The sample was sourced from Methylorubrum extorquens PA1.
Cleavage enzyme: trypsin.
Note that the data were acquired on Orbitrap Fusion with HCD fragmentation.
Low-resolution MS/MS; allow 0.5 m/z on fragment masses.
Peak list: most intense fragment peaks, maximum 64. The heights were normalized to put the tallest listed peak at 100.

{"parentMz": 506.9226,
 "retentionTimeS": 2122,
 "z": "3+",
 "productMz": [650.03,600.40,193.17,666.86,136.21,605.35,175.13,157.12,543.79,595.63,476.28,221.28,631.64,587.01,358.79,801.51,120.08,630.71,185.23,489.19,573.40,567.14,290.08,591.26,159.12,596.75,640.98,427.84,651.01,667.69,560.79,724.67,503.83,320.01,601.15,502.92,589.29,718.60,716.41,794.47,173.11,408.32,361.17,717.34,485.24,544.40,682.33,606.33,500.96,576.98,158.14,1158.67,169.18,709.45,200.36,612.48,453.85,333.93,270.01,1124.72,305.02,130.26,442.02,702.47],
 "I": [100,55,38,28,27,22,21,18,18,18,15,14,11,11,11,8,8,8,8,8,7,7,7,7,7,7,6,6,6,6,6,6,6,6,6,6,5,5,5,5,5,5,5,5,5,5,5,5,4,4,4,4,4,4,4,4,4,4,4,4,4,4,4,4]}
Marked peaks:
* 136.21 = Y immonium
* 157.12 = y1-H2O
* 175.13 = y1
* 193.17 = a2
* 221.28 = b2
* 290.08 = y2
* 408.32 = b7^2+
* 476.28 = y4
* 543.79 = y9^2+
* 589.29 = b5
* 600.40 = y10^2+
* 605.35 = y5
* 606.33 = y5 isotope
* 650.03 = y11^2+
* 718.60 = b6
* 801.51 = y7
Proposed peptide: GYVLREPVEGEDR 0.99
Modified residues: none
Mass error: -1.0 ppm
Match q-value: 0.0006
Residues the ladder does not order: G1-Y2, G10-E11